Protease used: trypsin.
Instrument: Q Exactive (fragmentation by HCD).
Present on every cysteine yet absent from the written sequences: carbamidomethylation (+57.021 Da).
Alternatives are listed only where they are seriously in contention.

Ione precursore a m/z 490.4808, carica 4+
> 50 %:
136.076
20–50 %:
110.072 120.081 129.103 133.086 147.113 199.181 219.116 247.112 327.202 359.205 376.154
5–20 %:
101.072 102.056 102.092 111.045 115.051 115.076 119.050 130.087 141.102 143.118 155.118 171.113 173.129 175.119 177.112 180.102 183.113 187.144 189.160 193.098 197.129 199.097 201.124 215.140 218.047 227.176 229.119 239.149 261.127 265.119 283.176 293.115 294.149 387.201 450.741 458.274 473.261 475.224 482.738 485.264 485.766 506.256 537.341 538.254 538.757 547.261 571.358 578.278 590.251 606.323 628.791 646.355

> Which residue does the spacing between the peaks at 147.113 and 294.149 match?
The residue mass of methionine (M) with oxidation is 147.035, which matches the gap of 147.036.

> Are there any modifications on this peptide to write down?
Yes, list oxidation on M1, a diglycine remnant of ubiquitin on K11 and oxidation on M14.

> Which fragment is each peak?
147.11 is y1 +K, 294.15 is y2 +M[Oxidation], 578.28 is y4 +HF, 482.74 is y7++ +SGK[GG], 547.26 is y8++ +E, 628.79 is y9++ +Y, 247.11 is b2 +M[Oxidation]V, 376.15 is b3 +E, 475.22 is b4 +V, 590.25 is b5 +D, 129.10 is y1-H2O, 130.09 is y1-NH3, 450.74 is y7-CH4SO++, 538.25 is y8-H2O++, 183.11 is b2-CH4SO, 219.12 is a2, 387.20 is internal-SGK[GG], 102.06 is imm E, 110.07 is imm H, 120.08 is imm F, 136.08 is imm Y, 538.76 is y8-H2O++ iso1

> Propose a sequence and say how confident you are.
{"M[Oxidation]VEVDIYESGK[GG]HFM[Oxidation]K": 0.99}

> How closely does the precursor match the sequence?
By calculation the m/z is 490.4801, which means an error of +1.4 ppm.